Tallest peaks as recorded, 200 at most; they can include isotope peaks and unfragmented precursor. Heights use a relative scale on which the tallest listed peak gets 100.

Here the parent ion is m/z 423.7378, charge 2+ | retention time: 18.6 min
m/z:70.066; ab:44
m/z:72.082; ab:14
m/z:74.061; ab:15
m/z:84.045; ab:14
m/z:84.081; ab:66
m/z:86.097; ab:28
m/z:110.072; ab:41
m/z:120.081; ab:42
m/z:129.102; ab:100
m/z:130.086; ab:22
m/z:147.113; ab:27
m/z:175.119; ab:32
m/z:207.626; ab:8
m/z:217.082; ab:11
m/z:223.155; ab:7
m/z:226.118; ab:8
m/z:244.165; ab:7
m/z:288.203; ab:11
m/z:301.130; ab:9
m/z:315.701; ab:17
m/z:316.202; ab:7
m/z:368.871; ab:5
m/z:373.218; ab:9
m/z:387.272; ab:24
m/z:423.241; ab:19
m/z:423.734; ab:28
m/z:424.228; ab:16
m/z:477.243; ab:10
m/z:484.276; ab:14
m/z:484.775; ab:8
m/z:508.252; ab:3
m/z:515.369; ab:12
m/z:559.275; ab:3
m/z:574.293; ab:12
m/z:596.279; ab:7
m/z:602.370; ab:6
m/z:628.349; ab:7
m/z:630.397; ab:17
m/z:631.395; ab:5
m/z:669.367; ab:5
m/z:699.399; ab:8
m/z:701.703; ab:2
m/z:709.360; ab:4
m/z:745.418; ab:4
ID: TDDKVIR
Confidence in the match: 0.99
Error: +0.4 ppm
Intensity explained: 36%
Backbone bonds with an ion: 6 of 6
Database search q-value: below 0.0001
Protein: Constitutive coactivator of PPAR-gamma-like protein 1 (FAM120A, Q6A0A9)
Location: 314-320
Measured neutral mass: 845.461 Da
Order taken from the database: none
Explained peaks: 175.119 y1, 288.203 y2, 387.272 y3, 515.369 y4, 630.397 y5, 315.701 y5++, 745.418 y6, 373.218 y6++, 217.082 b2, 559.275 b5, 74.061 a1, 72.082 imm V, 84.081 imm K-NH3, 86.097 imm L/I, 316.202 y5++ isotope, 631.395 y5 isotope

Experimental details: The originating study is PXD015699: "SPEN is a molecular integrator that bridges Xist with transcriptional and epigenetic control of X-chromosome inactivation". The sample under study is from Mus musculus. The study asks how the Xist-binding protein SPEN mediates gene silencing during X-chromosome loss of activity in mouse embryos and embryonic stem cells. Proteomics after GFP-trap pull-down from nuclear extracts was used to identify protein partners of SPEN's SPOC domain. Recorded for this sample: material: nuclear extract; extract: GFP-trap immunoprecipitate. The protein sample was treated with trypsin for digestion. Recorded with HCD fragmentation (instrument: Q Exactive HF-X).